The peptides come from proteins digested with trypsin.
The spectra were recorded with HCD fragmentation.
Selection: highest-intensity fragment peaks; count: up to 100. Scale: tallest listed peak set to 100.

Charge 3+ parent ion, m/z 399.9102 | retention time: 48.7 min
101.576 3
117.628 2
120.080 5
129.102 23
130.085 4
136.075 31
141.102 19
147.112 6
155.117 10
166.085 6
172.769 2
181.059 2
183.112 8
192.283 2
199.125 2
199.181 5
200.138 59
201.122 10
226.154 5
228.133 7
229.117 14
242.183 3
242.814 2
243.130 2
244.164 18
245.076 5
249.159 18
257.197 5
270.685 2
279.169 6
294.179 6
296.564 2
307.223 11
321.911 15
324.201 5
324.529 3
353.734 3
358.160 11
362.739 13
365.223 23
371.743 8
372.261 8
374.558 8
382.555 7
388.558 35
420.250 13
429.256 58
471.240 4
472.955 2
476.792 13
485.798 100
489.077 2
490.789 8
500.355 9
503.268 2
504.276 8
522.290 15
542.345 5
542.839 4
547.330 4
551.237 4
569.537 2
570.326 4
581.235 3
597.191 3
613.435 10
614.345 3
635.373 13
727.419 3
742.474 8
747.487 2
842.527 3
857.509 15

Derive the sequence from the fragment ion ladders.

The precursor sits at m/z 399.9102 with charge 3+, so the neutral mass is 1196.709 Da.

The y-ion series, read from the C-terminus, with a start of 19.018 (water plus a proton):
y1 147.112: +128.094 = K
y2 244.164: +97.052 = P
y3 372.261: +128.097 = K
y4 500.355: +128.094 = K
y5 613.435: +113.080 = L/I
y6 742.474: +129.039 = E
y7 857.509: +115.035 = D
From the final y ion to the full peptide (MH+): 340.21 = residues left unassigned

From these steps alone: {340.21}DELKKPK. L is written for L/I.

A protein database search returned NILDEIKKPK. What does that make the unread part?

NIL accounts for the 340.21 gap (calc. 340.211).
Peptide mass: 1196.713 Da (calculated).

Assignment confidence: 99%
Labelled peaks:
ion	m/z
y_1-H2O	129.102
y_1-NH3	130.085
y_1	147.112
a_2	200.138
int LD-CO	201.122
y_2-H2O	226.154
b_2	228.133
int LD	229.117
int EI	243.130
y_2	244.164
int DE	245.076
int KK	257.197
y_5^2	307.223
y_8^3	324.201
int LDE	358.160
y_6-H2O^2	362.739
y_6^2	371.743
y_3	372.261
y_7-H2O^2	420.250
y_7^2	429.256
int ILDE	471.240
y_8-H2O^2	476.792
y_8^2	485.798
y_4	500.355
y_9^2	542.345
y_5	613.435
y_6	742.474
y_7	857.509